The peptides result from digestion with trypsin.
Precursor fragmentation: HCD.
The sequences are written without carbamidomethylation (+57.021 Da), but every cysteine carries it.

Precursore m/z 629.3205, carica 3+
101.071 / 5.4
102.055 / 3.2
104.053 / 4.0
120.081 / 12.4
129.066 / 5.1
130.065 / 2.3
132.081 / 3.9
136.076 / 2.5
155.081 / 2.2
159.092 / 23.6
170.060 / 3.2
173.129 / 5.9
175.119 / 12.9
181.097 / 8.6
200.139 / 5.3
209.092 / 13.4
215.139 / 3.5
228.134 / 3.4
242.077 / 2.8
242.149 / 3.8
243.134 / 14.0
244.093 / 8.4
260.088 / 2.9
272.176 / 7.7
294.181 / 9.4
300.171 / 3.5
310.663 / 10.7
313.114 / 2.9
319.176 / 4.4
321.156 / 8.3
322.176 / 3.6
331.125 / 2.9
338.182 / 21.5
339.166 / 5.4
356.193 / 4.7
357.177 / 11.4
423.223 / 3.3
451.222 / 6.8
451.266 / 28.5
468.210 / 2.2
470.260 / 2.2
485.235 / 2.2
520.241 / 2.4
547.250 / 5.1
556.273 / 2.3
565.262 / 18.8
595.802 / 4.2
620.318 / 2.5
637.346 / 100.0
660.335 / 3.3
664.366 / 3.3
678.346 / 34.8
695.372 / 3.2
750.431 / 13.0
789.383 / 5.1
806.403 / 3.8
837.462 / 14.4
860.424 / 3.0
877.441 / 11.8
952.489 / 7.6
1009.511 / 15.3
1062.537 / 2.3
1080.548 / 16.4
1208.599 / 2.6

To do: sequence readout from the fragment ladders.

Taking the precursor at m/z 629.3205 with its charge of 3+, we get a neutral mass of 1884.940 Da.

y fragments, read from the C-terminus, starting with one water and one proton (19.018):
y1 175.119: +156.101 = R
y2 338.182: +163.063 = Y
y3 451.266: +113.084 = L/I
y4 637.346: +186.080 = W
y5 750.431: +113.085 = L/I
y6 837.462: +87.031 = S
y7 952.489: +115.027 = D
y8 1009.511: +57.022 = G
y9 1080.548: +71.037 = A
y10 1208.599: +128.051 = Q
Last y -> MH+ (whole peptide): 677.35 = an unread stretch

Start at 1.007 (a proton) and follow the b series from the N-terminus:
b2 209.092: +208.085 = a gap, perhaps A + H
b3 322.176: +113.084 = L/I
b4 451.222: +129.046 = E
b5 565.262: +114.040 = N
b6 678.346: +113.084 = L/I
b7 806.403: +128.057 = Q
b8 877.441: +71.038 = A

Partial sequence: <208.085>LENLQAGDSLWLYR. Each L may be isoleucine.

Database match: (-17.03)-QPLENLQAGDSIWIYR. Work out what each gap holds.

208.085 = (-17.03)-QP (calculated 208.085)
Whole peptide: calculated 1884.937 Da, measured 1884.940.

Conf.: 0.99
Peak annotations: 637.346 is y4; 678.346 is b6; 451.266 is y3; 159.092 is immonium W; 338.182 is y2; 565.262 is b5; 1080.548 is y9; 1009.511 is y8; 837.462 is y6; 243.134 is internal-LE; 209.092 is b2; 750.431 is y5; 175.119 is y1; 877.441 is b8; 357.177 is internal-LEN; 310.663 is y4-NH3^2; 294.181 is a3; 181.097 is a2; 244.093 is internal-EN; 321.156 is y2-NH3; 272.176 is internal-IW-CO; 952.489 is y7; 451.222 is b4; 339.166 is internal-LEN-H2O; 101.071 is immonium Q; 200.139 is internal-NL-CO; 547.250 is b5-H2O; 129.066 is internal-AG; 789.383 is b7-NH3; 356.193 is internal-NLQ; 319.176 is y4^2; 595.802 is y10-H2O^2; 242.149 is internal-LQ; 806.403 is b7; 322.176 is b3; 300.171 is internal-IW; 215.139 is internal-LE-CO; 228.134 is internal-NL; 660.335 is b6-H2O; 423.223 is a4; 695.372 is internal-PLENLQ; 102.055 is immonium E; 331.125 is internal-AGDS; 260.088 is internal-GDS; 242.077 is internal-GDS-H2O; 1208.599 is y10; 620.318 is y4-NH3; 136.076 is immonium Y; 1062.537 is y9-H2O; 470.260 is internal-LENL; 485.235 is internal-ENLQ